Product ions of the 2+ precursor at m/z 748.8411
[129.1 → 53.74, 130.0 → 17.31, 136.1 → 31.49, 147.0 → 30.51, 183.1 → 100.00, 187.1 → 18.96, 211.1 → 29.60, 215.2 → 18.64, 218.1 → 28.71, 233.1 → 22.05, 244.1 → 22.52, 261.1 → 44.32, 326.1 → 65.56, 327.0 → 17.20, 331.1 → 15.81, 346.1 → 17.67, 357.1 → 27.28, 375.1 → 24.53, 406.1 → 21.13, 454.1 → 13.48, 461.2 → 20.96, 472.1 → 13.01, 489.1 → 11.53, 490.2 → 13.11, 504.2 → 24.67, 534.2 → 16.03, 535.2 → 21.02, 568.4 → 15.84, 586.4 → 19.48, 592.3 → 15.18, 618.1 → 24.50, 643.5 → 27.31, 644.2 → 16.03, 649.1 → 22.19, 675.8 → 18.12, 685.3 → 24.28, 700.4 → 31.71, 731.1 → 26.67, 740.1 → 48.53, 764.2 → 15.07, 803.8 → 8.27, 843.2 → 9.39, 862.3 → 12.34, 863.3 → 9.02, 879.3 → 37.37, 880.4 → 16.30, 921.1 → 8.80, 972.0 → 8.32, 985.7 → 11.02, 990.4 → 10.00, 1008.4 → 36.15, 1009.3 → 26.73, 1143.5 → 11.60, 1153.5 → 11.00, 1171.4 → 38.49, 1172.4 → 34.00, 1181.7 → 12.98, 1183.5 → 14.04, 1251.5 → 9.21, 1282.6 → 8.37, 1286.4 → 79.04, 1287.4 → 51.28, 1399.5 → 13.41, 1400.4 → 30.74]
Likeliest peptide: PLDYEDDDKTSAK [99%]
Modifications: none; Formula: C63H97N15O27; Theoretical neutral mass: 1495.6678 Da; Mass error: -0.1 ppm; Bonds covered: 10 of 12; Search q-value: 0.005; Protein: RNA-binding protein 25 (rbm25.S, Q08B25); Protein positions: 685-697; Peptide ends: one end was not made by the enzyme
Identified fragments:
[129.1 → 53.74 y1-H2O, 130.0 → 17.31 unassigned, 136.1 → 31.49 imm(Y), 147.0 → 30.51 y1, 183.1 → 100.00 a2, 187.1 → 18.96 unassigned, 211.1 → 29.60 b2, 215.2 → 18.64 unassigned, 218.1 → 28.71 y2, 233.1 → 22.05 unassigned, 244.1 → 22.52 unassigned, 261.1 → 44.32 unassigned, 326.1 → 65.56 b3, 327.0 → 17.20 unassigned, 331.1 → 15.81 unassigned, 346.1 → 17.67 unassigned, 357.1 → 27.28 unassigned, 375.1 → 24.53 unassigned, 406.1 → 21.13 y4, 454.1 → 13.48 unassigned, 461.2 → 20.96 a4, 472.1 → 13.01 unassigned, 489.1 → 11.53 b4, 490.2 → 13.11 unassigned, 504.2 → 24.67 unassigned, 534.2 → 16.03 y5, 535.2 → 21.02 unassigned, 568.4 → 15.84 unassigned, 586.4 → 19.48 y10++, 592.3 → 15.18 unassigned, 618.1 → 24.50 b5, 643.5 → 27.31 unassigned, 644.2 → 16.03 unassigned, 649.1 → 22.19 unassigned, 675.8 → 18.12 b12++, 685.3 → 24.28 unassigned, 700.4 → 31.71 y12++, 731.1 → 26.67 unassigned, 740.1 → 48.53 precursor-H2O++, 764.2 → 15.07 y7, 803.8 → 8.27 unassigned, 843.2 → 9.39 unassigned, 862.3 → 12.34 y8-NH3, 863.3 → 9.02 unassigned, 879.3 → 37.37 y8, 880.4 → 16.30 y8 M+1, 921.1 → 8.80 unassigned, 972.0 → 8.32 unassigned, 985.7 → 11.02 unassigned, 990.4 → 10.00 y9-H2O, 1008.4 → 36.15 y9, 1009.3 → 26.73 y9 M+1, 1143.5 → 11.60 unassigned, 1153.5 → 11.00 unassigned, 1171.4 → 38.49 y10, 1172.4 → 34.00 y10 M+1, 1181.7 → 12.98 unassigned, 1183.5 → 14.04 unassigned, 1251.5 → 9.21 a11, 1282.6 → 8.37 unassigned, 1286.4 → 79.04 y11, 1287.4 → 51.28 y11 M+1, 1399.5 → 13.41 y12, 1400.4 → 30.74 unassigned]

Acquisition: Organism(s): Xenopus laevis. Sample conditions: material: egg extract; extract: biotinylated H3.3 N-terminal tail peptide pull-down, streptavidin beads. The peptides come from proteins digested with trypsin. Instrument: Orbitrap Fusion; fragmentation: HCD. Low-resolution MS/MS; allow 0.5 m/z on fragment masses.